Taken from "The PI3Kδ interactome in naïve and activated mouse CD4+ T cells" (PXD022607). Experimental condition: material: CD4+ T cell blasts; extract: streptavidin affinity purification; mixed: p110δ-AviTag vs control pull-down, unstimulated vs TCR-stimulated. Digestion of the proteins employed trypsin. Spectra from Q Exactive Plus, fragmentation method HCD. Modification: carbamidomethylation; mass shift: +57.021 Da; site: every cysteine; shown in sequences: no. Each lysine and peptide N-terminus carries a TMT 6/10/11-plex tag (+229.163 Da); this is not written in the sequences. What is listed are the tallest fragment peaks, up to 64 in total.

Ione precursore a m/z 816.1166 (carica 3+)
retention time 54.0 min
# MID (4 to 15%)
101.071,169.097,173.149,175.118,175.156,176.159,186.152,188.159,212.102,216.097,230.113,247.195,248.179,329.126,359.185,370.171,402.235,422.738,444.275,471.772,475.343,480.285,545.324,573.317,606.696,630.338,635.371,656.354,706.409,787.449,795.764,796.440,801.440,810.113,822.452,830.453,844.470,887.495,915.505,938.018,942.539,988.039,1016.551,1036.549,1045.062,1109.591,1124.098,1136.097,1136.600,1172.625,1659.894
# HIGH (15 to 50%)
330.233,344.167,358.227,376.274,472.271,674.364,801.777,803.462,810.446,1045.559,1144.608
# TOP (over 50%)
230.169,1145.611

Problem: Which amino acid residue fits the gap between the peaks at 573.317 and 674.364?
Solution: A gap of 101.047 fits threonine (T), residue mass 101.048.

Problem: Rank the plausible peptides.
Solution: QNTTLGATQLTERPACVK
Estimated probability: 0.99

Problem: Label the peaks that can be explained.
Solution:
* 101.071 = imm(Q)
* 169.097 = int(PA)
* 212.102 = int(TQ-H2O)
* 216.097 = int(NT)
* 230.113 = int(TQ)
* 230.169 = intact tag
* 329.126 = int(PAC)
* 330.233 = a(1)+
* 358.227 = b(1)+
* 376.274 = y(1)+
* 402.235 = y(5)++
* 444.275 = a(2)+
* 471.772 = y(6)-NH3++
* 472.271 = b(2)+
* 475.343 = y(2)+
* 480.285 = y(6)++
* 545.324 = a(3)+
* 573.317 = b(3)+
* 635.371 = y(3)+
* 656.354 = b(4)-H2O+
* 674.364 = b(4)+
* 706.409 = y(4)+
* 787.449 = b(5)+
* 803.462 = y(5)+
* 810.113 = precursor-H2O+++
* 810.446 = precursor-NH3+++
* 822.452 = b(13)++
* 830.453 = y(13)++
* 844.470 = b(6)+
* 915.505 = b(7)+
* 942.539 = y(6)-NH3+
* 988.039 = y(16)++
* 1016.551 = b(8)+
* 1036.549 = y(17)-NH3++
* 1045.062 = y(17)++
* 1045.559 = y(17)++ iso1
* 1144.608 = b(9)+
* 1172.625 = y(8)-NH3+
* 1659.894 = y(13)+

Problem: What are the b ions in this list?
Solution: b1, b2, b3, b4, b5, b6, b7, b8, b9 and b13.